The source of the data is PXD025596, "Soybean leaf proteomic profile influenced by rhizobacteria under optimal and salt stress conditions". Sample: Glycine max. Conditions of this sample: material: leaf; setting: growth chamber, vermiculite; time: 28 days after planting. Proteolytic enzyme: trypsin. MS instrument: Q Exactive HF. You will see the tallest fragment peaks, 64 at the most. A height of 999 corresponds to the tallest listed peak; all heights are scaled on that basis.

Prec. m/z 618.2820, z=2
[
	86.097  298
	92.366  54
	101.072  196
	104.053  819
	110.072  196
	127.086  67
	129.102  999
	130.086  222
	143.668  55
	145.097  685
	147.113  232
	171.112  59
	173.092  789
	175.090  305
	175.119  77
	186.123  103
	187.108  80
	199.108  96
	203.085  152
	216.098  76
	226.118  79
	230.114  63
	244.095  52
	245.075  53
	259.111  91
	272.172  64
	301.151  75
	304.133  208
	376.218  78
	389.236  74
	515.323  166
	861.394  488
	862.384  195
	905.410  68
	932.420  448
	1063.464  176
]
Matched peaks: 147.113 (y1) | 389.236 (y3) | 861.394 (y8) | 1063.464 (y10) | 173.092 (b2) | 304.133 (b3) | 129.102 (y1-H2O) | 130.086 (y1-NH3) | 145.097 (a2) | 175.090 (internal AM-CO) | 203.085 (internal AM) | 244.095 (internal AGD) | 245.075 (internal DE) | 86.097 (imm(L/I)) | 104.053 (imm(M))
Best hit: TAMAGDNADEIK
How sure: 0.90
Error: -0.4 ppm | Share of listed intensity explained: 70% | Bond coverage: 5 of 11 | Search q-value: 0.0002 | Order not fixed by the main ion series: T1-A2, G5-D9, E10-I11